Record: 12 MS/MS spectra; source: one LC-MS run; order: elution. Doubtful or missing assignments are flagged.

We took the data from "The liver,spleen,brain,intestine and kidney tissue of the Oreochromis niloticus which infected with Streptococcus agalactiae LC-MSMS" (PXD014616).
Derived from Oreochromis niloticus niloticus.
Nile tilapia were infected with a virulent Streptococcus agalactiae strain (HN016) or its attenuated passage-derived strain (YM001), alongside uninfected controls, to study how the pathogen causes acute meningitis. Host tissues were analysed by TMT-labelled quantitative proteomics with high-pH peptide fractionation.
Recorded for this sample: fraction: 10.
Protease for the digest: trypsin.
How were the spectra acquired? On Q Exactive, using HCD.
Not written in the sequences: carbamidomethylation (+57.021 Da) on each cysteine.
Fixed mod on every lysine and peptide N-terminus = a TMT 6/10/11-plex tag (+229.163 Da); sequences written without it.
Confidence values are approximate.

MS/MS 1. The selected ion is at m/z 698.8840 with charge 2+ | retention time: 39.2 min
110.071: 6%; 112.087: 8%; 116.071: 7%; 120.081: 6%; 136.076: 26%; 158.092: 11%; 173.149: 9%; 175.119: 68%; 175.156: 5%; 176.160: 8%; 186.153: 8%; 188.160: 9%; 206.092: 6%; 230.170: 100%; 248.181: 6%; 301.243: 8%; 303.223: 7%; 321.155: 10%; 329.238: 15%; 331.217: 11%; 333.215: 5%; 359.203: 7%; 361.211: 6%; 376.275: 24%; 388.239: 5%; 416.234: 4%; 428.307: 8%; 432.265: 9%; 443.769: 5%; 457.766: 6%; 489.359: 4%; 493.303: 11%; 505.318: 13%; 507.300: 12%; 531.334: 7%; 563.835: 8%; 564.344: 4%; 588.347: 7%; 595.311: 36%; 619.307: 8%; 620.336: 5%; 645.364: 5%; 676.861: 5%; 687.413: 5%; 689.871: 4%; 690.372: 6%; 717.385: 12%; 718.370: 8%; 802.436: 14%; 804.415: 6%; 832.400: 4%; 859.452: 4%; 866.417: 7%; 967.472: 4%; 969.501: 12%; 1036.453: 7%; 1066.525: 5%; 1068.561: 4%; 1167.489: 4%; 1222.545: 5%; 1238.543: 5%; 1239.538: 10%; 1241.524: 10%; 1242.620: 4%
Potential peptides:
1. TTVGVDGTVYR	99%
Modifications: only the fixed ones | Formula: C58[13C]4H102N15[15N]O20
What each peak is:
230.17 tag ion
175.12 y1
595.31 y5
136.08 Imm-Y
802.44 b6
331.22 b1
158.09 y1-NH3
321.16 y2-NH3
432.27 b2
112.09 Imm-R-NH3
866.42 y8
303.22 a1
531.33 b3
588.35 b4
690.37 p-NH3^2
687.41 b5
1066.53 y10
859.45 b7
689.87 p-H2O^2

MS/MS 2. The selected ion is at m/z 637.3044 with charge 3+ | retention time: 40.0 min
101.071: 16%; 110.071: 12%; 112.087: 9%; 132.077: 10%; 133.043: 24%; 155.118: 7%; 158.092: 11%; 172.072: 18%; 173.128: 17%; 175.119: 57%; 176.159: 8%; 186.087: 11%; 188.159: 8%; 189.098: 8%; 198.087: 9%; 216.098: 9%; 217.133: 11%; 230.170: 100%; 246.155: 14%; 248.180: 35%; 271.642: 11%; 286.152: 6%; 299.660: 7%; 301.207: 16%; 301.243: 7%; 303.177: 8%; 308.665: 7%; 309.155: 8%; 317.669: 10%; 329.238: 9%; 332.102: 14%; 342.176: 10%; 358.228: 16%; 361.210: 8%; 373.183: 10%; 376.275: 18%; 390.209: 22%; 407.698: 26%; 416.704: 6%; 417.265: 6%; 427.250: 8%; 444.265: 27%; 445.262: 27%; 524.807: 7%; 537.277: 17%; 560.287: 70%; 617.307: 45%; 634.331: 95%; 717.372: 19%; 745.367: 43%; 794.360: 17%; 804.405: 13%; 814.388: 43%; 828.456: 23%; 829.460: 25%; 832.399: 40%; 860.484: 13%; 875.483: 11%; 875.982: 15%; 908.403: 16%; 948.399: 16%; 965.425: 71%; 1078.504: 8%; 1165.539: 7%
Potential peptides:
1. AGSDGQSIGNCPFSQR	99%
Modifications: only the fixed ones | Formula: C75[13C]4H125N24[15N]O28S
What each peak is:
230.17 tag ion
634.33 y5
965.43 y8
560.29 b4
175.12 y1
617.31 b5
745.37 b6
814.39 b7-H2O
832.40 b7
445.26 b3
133.04 Imm-C(cam)
390.21 y3
717.37 a6
172.07 internal GN
794.36 y6
537.28 y4
301.21 b1
948.40 y8-NH3
358.23 b2
908.40 y7
101.07 Imm-Q
332.10 internal GNC
804.41 a7
186.09 internal GQ
158.09 y1-NH3
317.67 y5^2
373.18 y3-NH3
216.10 internal QS
198.09 internal QS-H2O
112.09 Imm-R-NH3
427.25 b3-H2O
303.18 y2
1078.50 y9
309.16 y5-NH3^2
1165.54 y10
308.67 y5-H2O^2
286.15 y2-NH3
417.27 a3

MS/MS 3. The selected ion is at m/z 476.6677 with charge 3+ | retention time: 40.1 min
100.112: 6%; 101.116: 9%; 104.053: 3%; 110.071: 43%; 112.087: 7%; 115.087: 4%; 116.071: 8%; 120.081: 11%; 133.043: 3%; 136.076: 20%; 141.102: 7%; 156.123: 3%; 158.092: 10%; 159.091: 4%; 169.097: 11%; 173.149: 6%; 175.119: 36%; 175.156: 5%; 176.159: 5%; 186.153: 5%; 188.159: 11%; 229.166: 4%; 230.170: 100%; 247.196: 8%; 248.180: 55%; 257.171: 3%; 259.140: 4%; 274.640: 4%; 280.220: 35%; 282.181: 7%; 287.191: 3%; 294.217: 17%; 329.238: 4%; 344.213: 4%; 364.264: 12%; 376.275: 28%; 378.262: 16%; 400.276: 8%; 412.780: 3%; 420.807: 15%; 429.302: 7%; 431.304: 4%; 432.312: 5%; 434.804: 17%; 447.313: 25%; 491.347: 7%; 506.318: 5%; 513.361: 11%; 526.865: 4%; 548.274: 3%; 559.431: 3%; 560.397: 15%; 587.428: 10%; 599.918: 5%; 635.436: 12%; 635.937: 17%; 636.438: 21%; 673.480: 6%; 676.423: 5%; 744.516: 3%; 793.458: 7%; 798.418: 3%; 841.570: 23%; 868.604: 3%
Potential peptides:
1. KPALIAK	55%
2. KPAIIAK	40%
I/L variants: identical fragment masses.
What each peak is (top candidate):
230.17 tag ion
376.28 y1
447.31 y2
841.57 y6
434.80 b4^2
294.22 b1^2
378.26 b3^2
560.40 y3
587.43 b1
491.35 b5^2
282.18 internal PAL
429.30 y2-H2O
673.48 y4
526.87 b6^2
744.52 y5
559.43 a1
412.78 y6-NH3^2
868.60 b4

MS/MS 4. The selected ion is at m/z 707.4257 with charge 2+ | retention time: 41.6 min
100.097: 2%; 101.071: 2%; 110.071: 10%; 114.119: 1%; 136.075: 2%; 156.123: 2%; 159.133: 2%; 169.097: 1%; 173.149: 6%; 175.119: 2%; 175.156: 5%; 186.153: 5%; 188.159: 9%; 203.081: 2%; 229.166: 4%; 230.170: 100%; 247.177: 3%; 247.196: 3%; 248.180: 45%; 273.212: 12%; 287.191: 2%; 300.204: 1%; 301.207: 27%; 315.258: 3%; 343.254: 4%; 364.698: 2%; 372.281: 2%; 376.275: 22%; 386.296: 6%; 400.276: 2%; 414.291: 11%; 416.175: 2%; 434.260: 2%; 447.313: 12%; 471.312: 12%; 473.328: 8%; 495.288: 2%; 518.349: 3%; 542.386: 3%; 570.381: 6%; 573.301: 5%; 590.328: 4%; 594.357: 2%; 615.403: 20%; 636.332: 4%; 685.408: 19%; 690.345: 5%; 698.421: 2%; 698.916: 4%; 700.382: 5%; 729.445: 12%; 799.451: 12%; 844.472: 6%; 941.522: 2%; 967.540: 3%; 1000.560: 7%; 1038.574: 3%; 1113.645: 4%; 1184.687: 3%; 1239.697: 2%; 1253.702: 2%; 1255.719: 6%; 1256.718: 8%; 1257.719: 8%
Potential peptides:
1. AIGVDNPAAK	99%
Modifications: only the fixed ones | Formula: C57[13C]8H110N14[15N]2O18 | Organism: Oreochromis niloticus
What each peak is:
230.17 tag ion
301.21 b1
376.28 y1
615.40 y4
685.41 b5
273.21 a1
447.31 y2
729.45 y5
799.45 b6
471.31 b3
414.29 b2
1000.56 y8
386.30 a2
844.47 y6
570.38 b4
1113.65 y9
698.92 p-NH3^2
967.54 b8
542.39 a4
518.35 y3
1038.57 b9
698.42 p-H2O^2
169.10 internal PA

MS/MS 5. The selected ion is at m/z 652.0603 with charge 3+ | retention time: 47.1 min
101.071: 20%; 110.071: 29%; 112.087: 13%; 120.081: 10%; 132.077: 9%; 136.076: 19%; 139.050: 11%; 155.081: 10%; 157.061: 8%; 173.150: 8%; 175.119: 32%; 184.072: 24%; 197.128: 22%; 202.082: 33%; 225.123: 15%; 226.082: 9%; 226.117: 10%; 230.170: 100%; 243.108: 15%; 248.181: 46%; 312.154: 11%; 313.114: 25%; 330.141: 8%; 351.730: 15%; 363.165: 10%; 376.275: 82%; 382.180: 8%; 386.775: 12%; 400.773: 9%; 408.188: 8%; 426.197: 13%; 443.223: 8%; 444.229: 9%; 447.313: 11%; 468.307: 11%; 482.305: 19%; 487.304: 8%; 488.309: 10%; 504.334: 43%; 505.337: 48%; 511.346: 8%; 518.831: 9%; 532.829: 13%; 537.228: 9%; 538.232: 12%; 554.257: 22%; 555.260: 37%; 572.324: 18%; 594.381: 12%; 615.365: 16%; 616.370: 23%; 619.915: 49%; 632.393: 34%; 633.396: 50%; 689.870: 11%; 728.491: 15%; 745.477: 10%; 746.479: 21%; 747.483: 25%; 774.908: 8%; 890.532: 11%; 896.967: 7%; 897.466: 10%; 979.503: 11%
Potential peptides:
1. KGGVYTPGAAFAK	90%
Modifications: only the fixed ones | Formula: C83[13C]12H151N18[15N]3O22 | Organism: Oreochromis niloticus
What each peak is:
230.17 tag ion
376.28 y1
482.31 b5^2
136.08 Imm-Y
532.83 b6^2
594.38 y3
447.31 y2
890.53 y7
120.08 Imm-F
400.77 b4^2

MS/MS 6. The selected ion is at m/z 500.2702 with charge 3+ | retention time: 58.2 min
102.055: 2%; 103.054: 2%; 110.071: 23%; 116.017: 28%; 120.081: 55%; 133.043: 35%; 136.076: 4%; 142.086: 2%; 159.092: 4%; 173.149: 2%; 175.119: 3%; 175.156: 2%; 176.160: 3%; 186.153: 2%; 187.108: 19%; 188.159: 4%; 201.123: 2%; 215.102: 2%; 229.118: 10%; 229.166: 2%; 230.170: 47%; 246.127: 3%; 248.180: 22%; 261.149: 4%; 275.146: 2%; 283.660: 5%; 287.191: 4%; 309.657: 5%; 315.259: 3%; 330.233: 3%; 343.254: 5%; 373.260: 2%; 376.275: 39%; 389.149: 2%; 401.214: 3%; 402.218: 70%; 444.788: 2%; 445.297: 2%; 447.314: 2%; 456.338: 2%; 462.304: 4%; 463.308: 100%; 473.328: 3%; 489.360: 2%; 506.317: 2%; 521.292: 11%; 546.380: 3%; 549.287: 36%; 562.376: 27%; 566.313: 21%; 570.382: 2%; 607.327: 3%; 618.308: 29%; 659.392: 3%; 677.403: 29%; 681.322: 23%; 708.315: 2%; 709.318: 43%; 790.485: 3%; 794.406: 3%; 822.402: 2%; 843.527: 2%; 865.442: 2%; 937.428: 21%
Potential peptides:
1. GDFCIDVSK	99%
Modifications: only the fixed ones | Formula: C60[13C]8H109N13[15N]2O20S | Organism: Oreochromis niloticus
What each peak is:
463.31 y2
402.22 b2
120.08 Imm-F
230.17 tag ion
709.32 b4
376.28 y1
549.29 b3
133.04 Imm-C(cam)
677.40 y4
562.38 y3
681.32 a4
937.43 b6
187.11 internal VS
521.29 a3
229.12 internal ID
287.19 b1
794.41 a5
659.39 y4-H2O
790.49 y5
822.40 b5
215.10 internal DV
201.12 internal ID-CO
445.30 y2-H2O
389.15 internal CID

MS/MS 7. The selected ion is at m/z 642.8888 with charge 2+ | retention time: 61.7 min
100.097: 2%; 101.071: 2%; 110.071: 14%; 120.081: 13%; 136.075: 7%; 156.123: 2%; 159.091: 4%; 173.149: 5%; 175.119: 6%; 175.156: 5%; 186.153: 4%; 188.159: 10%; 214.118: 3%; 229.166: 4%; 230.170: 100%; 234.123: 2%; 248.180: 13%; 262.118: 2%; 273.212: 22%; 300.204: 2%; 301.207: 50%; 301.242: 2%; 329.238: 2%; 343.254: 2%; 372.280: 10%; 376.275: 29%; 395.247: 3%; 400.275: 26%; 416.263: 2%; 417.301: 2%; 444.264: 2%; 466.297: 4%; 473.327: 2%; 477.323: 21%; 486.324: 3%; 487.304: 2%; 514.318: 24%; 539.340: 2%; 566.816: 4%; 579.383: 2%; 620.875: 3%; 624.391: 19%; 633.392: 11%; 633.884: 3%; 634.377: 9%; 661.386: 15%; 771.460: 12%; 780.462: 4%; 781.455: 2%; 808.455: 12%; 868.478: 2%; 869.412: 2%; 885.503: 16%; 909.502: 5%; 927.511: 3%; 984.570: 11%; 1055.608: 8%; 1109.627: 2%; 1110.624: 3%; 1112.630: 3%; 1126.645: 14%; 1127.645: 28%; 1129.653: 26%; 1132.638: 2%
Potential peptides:
1. AVNFFTK	98%
Modifications: only the fixed ones | Formula: C56[13C]8H99N11[15N]2O14 | Organism: Oreochromis niloticus
What each peak is:
230.17 tag ion
301.21 b1
376.28 y1
400.28 b2
514.32 b3
273.21 a1
477.32 y2
624.39 y3
885.50 y5
661.39 b4
120.08 Imm-F
808.46 b5
771.46 y4
633.39 a4
984.57 y6
372.28 a2
634.38 p-NH3^2
909.50 b6
780.46 a5
633.88 p-H2O^2
214.12 internal VN
486.32 a3
234.12 internal NF-CO
262.12 internal NF
868.48 y5-NH3

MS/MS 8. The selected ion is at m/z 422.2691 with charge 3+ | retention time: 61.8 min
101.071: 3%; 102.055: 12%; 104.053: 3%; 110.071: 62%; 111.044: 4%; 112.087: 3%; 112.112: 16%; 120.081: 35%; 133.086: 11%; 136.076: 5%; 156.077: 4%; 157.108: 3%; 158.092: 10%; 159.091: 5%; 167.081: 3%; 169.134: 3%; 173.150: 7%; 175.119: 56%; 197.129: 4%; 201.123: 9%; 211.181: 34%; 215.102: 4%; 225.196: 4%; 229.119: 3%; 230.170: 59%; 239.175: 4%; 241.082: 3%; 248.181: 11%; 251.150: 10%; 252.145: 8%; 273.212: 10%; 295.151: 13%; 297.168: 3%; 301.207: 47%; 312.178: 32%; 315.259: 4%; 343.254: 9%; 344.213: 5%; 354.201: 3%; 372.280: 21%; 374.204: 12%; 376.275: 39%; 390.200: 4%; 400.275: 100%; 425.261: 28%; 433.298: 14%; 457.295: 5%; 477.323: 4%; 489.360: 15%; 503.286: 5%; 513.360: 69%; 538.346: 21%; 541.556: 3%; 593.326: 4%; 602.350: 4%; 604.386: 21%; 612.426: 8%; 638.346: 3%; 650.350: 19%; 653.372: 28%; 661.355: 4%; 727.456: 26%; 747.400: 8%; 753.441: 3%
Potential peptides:
1. AVLVDLLHR	99%
Modifications: only the fixed ones | Formula: C55[13C]4H102N15[15N]O14 | Organism: Oreochromis niloticus
What each peak is:
400.28 b2
513.36 b3
110.07 Imm-H
230.17 tag ion
175.12 y1
301.21 b1
312.18 y2
425.26 y3
653.37 y5
727.46 b5
372.28 a2
538.35 y4
295.15 y2-NH3
251.15 internal LH
273.21 a1
158.09 y1-NH3
201.12 internal DL-CO
612.43 b4
215.10 internal VD
157.11 y1-H2O
112.09 Imm-R-NH3
229.12 internal DL

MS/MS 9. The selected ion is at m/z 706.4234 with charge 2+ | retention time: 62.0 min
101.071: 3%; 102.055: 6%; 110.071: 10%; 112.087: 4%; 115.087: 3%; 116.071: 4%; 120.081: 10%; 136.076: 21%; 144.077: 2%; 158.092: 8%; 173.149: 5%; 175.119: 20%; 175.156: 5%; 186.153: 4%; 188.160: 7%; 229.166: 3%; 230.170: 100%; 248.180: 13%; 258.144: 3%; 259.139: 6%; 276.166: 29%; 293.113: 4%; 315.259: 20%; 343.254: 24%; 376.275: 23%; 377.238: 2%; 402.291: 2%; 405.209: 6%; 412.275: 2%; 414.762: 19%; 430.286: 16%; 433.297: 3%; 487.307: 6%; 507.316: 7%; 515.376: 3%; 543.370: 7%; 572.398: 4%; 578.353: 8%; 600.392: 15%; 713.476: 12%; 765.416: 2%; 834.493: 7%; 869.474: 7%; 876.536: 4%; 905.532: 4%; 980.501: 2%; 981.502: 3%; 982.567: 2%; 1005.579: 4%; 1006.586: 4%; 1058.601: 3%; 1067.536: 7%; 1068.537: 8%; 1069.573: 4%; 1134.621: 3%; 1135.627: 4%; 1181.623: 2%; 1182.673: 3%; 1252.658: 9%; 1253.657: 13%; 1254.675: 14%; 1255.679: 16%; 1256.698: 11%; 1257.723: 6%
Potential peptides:
1. LSIYQAMK	50%
2. ISIYQAMK	50%
I/L variants: identical fragment masses.
What each peak is (top candidate):
230.17 tag ion
343.25 b1
376.28 y1
136.08 Imm-Y
315.26 a1
430.29 b2
578.35 y3
543.37 b3
507.32 y2
869.47 y5
834.49 b5
905.53 b6
515.38 a3
101.07 Imm-Q
982.57 y6
402.29 a2
412.28 b2-H2O
Likely also present: ISGLIYEETR (2+, m/z 705.39): y1 175.12, y2 276.17, y3 405.21, b3 487.31, b4 600.39, b5 713.48, b6 876.54, y8 980.50, b7 1005.58, y9 1067.54, b8 1134.62

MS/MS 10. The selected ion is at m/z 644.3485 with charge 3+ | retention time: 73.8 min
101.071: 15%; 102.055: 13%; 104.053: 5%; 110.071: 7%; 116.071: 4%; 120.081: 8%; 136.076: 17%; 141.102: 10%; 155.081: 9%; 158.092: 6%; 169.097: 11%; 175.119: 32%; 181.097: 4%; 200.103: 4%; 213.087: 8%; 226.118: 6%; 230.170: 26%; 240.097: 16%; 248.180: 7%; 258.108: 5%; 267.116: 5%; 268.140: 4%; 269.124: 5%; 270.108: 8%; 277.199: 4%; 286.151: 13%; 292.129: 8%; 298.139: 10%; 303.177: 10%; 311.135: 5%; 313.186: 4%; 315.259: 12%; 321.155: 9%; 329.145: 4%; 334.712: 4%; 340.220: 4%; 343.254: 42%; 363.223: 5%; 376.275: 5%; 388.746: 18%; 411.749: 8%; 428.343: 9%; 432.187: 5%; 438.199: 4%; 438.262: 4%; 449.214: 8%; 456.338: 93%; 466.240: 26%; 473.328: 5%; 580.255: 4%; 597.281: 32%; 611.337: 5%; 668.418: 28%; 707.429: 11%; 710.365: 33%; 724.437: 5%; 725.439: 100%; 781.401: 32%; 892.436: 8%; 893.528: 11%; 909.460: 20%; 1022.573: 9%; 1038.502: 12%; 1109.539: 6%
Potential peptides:
1. LIPDGPAEQALMYQR	99%
Modifications: only the fixed ones | Formula: C83[13C]4H140N21[15N]O25S
What each peak is:
725.44 b5
456.34 b2
343.25 b1
710.37 y5
175.12 y1
781.40 y6
597.28 y4
668.42 b4
466.24 y3
230.17 tag ion
909.46 y7
136.08 Imm-Y
240.10 internal EQ-H2O
101.07 Imm-Q
102.06 Imm-E
286.15 y2-NH3
1038.50 y8
315.26 a1
169.10 internal PA
893.53 b7
707.43 b5-H2O
298.14 internal PAE
303.18 y2
141.10 internal PA-CO
155.08 internal GP
428.34 a2
1022.57 b8
449.21 y3-NH3
892.44 y7-NH3
213.09 internal PD
292.13 internal YQ
270.11 internal PDG
158.09 y1-NH3
1109.54 y9
226.12 internal GPA
311.14 internal AEQ-H2O
258.11 internal EQ
104.05 Imm-M
200.10 internal QA
313.19 internal QAL
438.20 internal PDGPA
580.26 y4-NH3
329.15 internal AEQ

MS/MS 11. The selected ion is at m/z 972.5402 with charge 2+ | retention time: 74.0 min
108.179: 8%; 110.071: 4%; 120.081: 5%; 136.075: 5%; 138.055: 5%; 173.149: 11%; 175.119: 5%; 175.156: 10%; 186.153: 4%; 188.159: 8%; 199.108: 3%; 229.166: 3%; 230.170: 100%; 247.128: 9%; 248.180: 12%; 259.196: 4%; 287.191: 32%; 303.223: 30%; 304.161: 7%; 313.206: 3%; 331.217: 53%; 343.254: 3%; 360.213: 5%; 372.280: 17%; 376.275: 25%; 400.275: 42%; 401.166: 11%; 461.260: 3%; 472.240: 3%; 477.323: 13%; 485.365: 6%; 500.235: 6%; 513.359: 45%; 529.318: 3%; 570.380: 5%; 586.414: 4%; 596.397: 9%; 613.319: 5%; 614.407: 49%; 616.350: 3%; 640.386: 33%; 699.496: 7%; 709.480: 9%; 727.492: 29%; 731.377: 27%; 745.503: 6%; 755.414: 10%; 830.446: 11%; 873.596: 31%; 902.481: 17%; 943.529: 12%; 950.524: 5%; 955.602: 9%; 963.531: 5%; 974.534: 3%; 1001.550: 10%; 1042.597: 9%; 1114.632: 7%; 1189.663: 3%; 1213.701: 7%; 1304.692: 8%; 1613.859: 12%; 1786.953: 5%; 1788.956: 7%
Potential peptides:
1. TPTSDVLVFDYTK	99%
Modifications: only the fixed ones | Formula: C84[13C]8H144N16[15N]2O27
What each peak is:
230.17 tag ion
331.22 b1
400.28 a2
640.39 y3
303.22 a1
731.38 b5
376.28 y1
902.48 y5
477.32 y2
943.53 b7
1613.86 y12
830.45 b6
401.17 internal PTSD
1001.55 y6
755.41 y4
1042.60 b8
1304.69 b10
1213.70 y8
1114.63 y7
500.24 internal PTSDV
613.32 internal PTSDVL
120.08 Imm-F
136.08 Imm-Y
963.53 p-H2O^2
616.35 b4
529.32 b3
199.11 internal PT
1189.66 b9

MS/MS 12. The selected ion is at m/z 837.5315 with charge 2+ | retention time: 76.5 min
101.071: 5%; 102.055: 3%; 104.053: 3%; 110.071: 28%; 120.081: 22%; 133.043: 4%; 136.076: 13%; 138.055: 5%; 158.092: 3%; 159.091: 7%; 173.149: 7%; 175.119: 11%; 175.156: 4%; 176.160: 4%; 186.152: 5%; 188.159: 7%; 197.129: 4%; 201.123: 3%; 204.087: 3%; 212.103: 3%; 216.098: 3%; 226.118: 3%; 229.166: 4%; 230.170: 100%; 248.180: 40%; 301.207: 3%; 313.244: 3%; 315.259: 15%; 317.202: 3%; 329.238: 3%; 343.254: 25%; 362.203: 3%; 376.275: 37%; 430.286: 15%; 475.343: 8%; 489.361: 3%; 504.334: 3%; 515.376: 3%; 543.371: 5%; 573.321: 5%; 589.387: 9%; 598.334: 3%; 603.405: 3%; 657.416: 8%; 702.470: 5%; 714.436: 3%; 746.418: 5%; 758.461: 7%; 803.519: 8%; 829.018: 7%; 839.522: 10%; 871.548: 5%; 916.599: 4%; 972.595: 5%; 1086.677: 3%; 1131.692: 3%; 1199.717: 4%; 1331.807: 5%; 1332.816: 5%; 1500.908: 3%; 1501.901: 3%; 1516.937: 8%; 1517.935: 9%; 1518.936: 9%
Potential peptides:
1. ISLNTLTLNVK	99%
Modifications: only the fixed ones | Formula: C70[13C]8H138N16[15N]2O21 | Organism: Oreochromis niloticus
What each peak is:
230.17 tag ion
376.28 y1
343.25 b1
430.29 b2
315.26 a1
589.39 y3
475.34 y2
803.52 y5
657.42 b4
758.46 b5
829.02 p-NH3^2
972.60 b7
543.37 b3
702.47 y4
871.55 b6
1332.82 y10 iso1
1331.81 y10
1199.72 b9
916.60 y6
1131.69 y8
515.38 a3